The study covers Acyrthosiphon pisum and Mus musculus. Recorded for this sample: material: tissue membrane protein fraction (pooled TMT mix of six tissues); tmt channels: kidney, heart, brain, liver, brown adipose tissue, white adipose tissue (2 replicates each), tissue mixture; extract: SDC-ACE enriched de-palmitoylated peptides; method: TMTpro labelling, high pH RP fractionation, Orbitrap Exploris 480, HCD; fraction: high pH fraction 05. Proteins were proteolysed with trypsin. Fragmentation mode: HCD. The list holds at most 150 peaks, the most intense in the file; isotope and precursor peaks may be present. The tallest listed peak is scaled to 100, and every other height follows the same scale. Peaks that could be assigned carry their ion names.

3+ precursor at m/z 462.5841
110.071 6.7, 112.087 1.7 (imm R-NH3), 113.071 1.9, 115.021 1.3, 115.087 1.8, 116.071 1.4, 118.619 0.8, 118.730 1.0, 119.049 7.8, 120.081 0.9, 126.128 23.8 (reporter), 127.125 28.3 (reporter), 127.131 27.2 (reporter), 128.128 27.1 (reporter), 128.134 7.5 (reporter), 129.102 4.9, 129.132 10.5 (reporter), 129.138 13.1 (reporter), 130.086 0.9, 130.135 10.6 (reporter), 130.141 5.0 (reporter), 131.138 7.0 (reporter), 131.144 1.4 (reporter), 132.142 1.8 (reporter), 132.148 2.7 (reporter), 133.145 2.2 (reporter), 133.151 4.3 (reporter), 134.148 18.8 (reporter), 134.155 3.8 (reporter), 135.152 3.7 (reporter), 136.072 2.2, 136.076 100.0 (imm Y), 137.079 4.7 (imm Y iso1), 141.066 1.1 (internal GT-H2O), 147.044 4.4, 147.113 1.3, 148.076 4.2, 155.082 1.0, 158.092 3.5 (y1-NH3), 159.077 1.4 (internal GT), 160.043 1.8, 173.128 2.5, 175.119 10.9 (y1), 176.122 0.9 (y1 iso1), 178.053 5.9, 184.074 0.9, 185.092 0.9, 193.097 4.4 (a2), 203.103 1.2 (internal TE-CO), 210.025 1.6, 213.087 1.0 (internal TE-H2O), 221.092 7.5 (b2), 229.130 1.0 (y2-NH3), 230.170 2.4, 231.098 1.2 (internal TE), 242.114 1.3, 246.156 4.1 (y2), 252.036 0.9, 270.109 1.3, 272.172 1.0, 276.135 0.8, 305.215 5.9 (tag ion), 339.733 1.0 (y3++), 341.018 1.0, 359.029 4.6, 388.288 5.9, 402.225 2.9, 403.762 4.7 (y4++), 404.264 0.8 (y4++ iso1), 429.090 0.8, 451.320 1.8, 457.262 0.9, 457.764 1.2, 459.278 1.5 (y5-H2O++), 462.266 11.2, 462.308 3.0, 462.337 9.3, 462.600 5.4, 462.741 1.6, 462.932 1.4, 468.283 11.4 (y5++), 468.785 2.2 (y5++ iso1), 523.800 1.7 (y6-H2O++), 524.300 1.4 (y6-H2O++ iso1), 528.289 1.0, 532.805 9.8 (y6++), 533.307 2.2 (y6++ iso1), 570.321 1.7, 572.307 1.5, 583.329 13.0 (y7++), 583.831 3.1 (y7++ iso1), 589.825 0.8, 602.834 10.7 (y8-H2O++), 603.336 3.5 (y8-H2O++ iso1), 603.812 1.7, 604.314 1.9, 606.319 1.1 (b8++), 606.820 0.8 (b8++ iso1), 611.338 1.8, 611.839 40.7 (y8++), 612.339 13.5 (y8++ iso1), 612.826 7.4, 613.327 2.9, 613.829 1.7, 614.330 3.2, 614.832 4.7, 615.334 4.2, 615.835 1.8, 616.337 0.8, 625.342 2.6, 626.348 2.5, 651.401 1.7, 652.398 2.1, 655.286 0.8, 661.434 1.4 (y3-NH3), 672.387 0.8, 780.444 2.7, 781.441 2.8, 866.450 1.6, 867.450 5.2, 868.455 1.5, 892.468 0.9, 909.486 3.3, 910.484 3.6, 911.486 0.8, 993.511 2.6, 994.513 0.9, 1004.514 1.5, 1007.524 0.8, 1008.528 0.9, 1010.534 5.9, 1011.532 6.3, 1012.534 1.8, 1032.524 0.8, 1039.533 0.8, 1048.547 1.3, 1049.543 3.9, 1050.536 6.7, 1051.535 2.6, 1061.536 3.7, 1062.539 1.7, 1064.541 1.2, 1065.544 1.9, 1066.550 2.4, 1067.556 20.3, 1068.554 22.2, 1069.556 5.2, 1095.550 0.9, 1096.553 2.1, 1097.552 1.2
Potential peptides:
1) YGTEEQK[TMTpro]AR: 99%
Theoretical neutral mass: 1384.7271 Da
Precursor mass error: +2.4 ppm
Explained intensity: 62%
Bonds covered: 8 of 8
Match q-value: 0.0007
Measured neutral mass: 1384.730 Da
Order taken from the database: none